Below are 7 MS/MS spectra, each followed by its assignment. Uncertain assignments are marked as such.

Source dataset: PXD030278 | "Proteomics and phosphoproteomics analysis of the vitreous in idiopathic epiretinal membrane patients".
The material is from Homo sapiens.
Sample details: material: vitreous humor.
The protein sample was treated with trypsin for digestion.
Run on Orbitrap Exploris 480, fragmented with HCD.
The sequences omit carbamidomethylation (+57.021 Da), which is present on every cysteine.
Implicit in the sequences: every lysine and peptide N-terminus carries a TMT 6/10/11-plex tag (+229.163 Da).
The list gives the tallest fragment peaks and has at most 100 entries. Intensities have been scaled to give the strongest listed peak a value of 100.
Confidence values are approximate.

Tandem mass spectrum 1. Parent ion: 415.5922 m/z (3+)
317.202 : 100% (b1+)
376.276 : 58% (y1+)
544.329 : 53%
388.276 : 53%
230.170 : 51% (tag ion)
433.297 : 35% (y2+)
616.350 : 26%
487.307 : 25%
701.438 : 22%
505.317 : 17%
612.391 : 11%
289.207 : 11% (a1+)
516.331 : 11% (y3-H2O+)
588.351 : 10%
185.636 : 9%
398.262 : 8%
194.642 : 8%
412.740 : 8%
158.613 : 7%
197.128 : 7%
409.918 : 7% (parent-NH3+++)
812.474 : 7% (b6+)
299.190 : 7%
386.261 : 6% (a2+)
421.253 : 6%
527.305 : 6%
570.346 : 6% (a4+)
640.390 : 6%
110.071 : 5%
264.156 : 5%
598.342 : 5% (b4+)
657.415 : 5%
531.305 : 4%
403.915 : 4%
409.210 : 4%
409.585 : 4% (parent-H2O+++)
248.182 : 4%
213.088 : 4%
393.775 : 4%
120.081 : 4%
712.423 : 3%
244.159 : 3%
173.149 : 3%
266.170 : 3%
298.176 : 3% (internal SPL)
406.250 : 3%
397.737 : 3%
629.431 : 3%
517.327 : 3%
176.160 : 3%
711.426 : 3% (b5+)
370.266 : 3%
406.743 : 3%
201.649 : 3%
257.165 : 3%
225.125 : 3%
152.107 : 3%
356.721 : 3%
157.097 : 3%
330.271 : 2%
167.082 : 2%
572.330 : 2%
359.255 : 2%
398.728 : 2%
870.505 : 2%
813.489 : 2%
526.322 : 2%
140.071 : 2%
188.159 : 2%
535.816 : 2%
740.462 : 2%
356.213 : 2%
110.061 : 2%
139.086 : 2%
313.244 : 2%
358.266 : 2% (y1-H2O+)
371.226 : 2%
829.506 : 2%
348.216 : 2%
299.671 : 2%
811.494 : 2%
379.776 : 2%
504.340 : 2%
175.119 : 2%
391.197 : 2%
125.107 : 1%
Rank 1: SPSPLTGK
P(correct): 0.65
Neutral mass: 1243.755 Da

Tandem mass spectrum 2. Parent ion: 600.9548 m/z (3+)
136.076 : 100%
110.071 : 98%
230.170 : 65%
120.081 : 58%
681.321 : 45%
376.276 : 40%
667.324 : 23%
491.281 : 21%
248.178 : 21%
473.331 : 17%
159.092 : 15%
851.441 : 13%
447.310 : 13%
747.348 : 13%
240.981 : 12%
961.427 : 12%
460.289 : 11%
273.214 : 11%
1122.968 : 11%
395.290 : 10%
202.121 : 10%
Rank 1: unidentified
Neutral mass: 1799.843 Da

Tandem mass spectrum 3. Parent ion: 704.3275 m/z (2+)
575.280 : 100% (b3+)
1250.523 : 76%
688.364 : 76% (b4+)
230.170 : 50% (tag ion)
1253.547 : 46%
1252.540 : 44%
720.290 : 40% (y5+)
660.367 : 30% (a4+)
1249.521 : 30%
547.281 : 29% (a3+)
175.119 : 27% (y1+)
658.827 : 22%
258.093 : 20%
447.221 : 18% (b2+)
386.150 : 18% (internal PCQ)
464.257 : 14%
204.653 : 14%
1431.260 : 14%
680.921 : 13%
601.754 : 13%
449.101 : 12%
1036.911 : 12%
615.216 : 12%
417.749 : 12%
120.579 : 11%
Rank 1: GCQLPCQCR
P(correct): 0.70
Neutral mass: 1406.640 Da

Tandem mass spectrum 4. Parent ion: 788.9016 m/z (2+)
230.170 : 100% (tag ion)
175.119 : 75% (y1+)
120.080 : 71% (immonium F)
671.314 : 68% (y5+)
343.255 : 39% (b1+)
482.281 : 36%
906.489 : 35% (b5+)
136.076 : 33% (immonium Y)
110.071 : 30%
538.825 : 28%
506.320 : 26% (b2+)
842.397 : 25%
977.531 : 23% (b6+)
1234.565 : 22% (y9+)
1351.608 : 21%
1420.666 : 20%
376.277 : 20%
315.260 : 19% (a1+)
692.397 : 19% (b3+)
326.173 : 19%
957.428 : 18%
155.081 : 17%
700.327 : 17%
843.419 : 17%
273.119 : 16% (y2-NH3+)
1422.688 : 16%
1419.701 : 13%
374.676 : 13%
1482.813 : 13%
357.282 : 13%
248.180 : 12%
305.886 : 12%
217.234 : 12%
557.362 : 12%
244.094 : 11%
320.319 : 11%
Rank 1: LYWVDAFYDR
P(correct): 0.80
Neutral mass: 1575.789 Da

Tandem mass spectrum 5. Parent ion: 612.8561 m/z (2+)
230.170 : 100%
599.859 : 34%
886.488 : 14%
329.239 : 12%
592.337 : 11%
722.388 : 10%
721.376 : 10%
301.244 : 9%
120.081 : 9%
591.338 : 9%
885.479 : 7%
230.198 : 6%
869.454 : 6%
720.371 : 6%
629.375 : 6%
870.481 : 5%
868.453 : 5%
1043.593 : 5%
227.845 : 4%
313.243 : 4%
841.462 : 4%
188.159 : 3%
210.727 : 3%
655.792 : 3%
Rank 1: no confident match
Neutral mass: 1223.698 Da

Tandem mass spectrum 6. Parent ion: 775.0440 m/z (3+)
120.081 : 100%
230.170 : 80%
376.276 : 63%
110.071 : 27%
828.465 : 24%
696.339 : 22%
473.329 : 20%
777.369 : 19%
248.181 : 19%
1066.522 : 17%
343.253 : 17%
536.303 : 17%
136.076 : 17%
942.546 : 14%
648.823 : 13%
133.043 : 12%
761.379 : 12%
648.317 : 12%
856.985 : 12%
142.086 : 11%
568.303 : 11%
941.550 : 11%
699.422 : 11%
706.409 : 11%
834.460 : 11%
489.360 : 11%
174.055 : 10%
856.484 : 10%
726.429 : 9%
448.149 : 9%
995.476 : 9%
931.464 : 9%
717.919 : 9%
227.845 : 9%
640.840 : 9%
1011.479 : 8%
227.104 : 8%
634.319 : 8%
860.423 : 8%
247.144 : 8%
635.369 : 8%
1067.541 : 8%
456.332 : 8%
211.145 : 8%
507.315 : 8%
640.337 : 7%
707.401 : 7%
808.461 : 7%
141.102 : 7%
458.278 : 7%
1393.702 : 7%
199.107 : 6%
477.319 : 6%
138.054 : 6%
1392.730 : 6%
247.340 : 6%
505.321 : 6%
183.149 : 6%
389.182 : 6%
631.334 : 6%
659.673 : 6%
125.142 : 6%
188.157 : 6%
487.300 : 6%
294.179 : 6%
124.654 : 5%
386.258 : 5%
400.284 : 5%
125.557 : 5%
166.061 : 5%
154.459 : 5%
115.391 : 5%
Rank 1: unknown
Neutral mass: 2322.110 Da

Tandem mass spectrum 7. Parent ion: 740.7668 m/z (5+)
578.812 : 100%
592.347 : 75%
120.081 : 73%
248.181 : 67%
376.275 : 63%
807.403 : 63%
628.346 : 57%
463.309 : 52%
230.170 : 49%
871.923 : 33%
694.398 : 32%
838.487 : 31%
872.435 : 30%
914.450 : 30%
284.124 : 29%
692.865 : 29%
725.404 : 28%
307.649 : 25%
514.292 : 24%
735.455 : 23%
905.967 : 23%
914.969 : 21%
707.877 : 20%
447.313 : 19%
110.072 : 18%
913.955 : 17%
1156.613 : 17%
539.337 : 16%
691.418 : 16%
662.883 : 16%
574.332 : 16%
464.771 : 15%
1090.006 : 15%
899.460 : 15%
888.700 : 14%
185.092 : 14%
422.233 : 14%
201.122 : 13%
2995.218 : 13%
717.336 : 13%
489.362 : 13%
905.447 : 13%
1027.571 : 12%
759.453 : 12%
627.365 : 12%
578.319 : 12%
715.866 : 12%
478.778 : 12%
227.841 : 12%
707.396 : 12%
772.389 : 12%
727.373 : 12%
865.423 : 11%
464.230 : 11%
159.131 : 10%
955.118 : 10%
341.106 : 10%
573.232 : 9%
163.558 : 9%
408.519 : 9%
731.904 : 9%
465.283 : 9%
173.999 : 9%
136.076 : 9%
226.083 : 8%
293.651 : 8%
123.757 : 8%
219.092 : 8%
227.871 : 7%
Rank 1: not identified
Neutral mass: 3698.798 Da